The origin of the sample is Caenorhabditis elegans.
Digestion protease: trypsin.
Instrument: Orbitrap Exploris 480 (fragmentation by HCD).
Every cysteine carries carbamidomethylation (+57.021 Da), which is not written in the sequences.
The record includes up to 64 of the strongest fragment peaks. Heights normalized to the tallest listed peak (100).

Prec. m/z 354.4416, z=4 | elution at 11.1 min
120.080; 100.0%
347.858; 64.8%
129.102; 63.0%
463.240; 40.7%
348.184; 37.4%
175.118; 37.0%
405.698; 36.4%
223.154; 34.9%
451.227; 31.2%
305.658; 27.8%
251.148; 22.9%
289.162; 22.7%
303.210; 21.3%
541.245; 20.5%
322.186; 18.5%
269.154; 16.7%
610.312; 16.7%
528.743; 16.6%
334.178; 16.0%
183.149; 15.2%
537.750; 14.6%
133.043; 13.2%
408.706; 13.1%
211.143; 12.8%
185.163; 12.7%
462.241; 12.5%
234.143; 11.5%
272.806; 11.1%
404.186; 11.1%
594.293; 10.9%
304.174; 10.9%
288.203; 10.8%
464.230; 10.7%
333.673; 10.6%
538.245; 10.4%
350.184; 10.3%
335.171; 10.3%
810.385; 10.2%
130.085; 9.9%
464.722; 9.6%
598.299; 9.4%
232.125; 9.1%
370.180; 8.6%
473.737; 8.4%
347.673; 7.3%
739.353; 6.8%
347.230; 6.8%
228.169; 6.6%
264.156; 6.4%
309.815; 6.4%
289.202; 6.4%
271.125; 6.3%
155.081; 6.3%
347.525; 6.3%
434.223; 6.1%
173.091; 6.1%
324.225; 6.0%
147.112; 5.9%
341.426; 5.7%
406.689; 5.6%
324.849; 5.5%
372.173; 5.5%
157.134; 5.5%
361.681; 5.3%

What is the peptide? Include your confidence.
KVIEEFKHDNR [secure]

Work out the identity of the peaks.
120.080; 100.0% [Imm-F]
347.858; 64.8% [n/a]
129.102; 63.0% [n/a]
463.240; 40.7% [n/a]
348.184; 37.4% [n/a]
175.118; 37.0% [y1]
405.698; 36.4% [n/a]
223.154; 34.9% [n/a]
451.227; 31.2% [n/a]
305.658; 27.8% [n/a]
251.148; 22.9% [n/a]
289.162; 22.7% [y2]
303.210; 21.3% [n/a]
541.245; 20.5% [y4]
322.186; 18.5% [n/a]
269.154; 16.7% [n/a]
610.312; 16.7% [n/a]
528.743; 16.6% [y8-H2O²⁺]
334.178; 16.0% [n/a]
183.149; 15.2% [n/a]
537.750; 14.6% [y8²⁺]
133.043; 13.2% [n/a]
408.706; 13.1% [y6²⁺]
211.143; 12.8% [b2-NH3]
185.163; 12.7% [n/a]
462.241; 12.5% [n/a]
234.143; 11.5% [n/a]
272.806; 11.1% [y6³⁺]
404.186; 11.1% [y3]
594.293; 10.9% [y9²⁺]
304.174; 10.9% [n/a]
288.203; 10.8% [n/a]
464.230; 10.7% [n/a]
333.673; 10.6% [n/a]
538.245; 10.4% [n/a]
350.184; 10.3% [precursor-NH3⁴⁺]
335.171; 10.3% [y5²⁺]
810.385; 10.2% [n/a]
130.085; 9.9% [n/a]
464.722; 9.6% [n/a]
598.299; 9.4% [n/a]
232.125; 9.1% [n/a]
370.180; 8.6% [n/a]
473.737; 8.4% [n/a]
347.673; 7.3% [n/a]
739.353; 6.8% [n/a]
347.230; 6.8% [n/a]
228.169; 6.6% [b2]
264.156; 6.4% [n/a]
309.815; 6.4% [n/a]
289.202; 6.4% [n/a]
271.125; 6.3% [y4²⁺]
155.081; 6.3% [n/a]
347.525; 6.3% [n/a]
434.223; 6.1% [n/a]
173.091; 6.1% [n/a]
324.225; 6.0% [b3-NH3]
147.112; 5.9% [n/a]
341.426; 5.7% [n/a]
406.689; 5.6% [n/a]
324.849; 5.5% [n/a]
372.173; 5.5% [internal IEE]
157.134; 5.5% [n/a]
361.681; 5.3% [n/a]

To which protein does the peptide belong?
Structural maintenance of chromosomes protein 3 (smc-3, B2FDA8), residues 515 to 525.

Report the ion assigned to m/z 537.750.
The peak at m/z 537.750 is the ion y8²⁺, which here means the last 8 residues (EEFKHDNR), charge 2+.

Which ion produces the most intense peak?
The ion Imm-F accounts for m/z 120.080: the immonium ion of phenylalanine.